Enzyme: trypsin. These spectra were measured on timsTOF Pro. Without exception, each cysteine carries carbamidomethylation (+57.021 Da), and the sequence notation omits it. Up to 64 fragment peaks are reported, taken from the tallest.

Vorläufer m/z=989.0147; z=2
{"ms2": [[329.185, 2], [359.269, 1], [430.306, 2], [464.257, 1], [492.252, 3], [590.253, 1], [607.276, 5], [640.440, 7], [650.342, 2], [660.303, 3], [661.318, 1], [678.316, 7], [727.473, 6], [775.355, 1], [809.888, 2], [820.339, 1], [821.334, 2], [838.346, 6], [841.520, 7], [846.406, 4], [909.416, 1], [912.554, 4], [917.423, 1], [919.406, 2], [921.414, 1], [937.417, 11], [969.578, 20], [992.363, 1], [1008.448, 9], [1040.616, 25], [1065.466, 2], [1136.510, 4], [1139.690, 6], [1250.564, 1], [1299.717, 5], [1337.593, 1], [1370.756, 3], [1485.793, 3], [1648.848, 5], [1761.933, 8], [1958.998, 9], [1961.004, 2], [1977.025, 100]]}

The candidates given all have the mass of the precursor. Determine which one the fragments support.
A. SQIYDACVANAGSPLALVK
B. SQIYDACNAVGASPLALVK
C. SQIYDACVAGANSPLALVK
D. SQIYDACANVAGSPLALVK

C
For the b and y ions, the match counts are 21 for A, 17 for B, 25 for C and 17 for D.

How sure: 0.99
Peak annotations:
359.269  y3
430.306  y4
640.440  y6
727.473  y7
841.520  y8
912.554  y9
969.578  y10
1040.616  y11
1139.690  y12
1299.717  y13
1370.756  y14
1485.793  y15
1648.848  y16
1761.933  y17
329.185  b3
492.252  b4
607.276  b5
678.316  b6
838.346  b7
937.417  b8
1008.448  b9
1065.466  b10
1136.510  b11
1250.564  b12
1337.593  b13
590.253  b5-NH3
660.303  b6-H2O
820.339  b7-H2O
919.406  b8-H2O
464.257  a4
909.416  a8
1977.025  precursor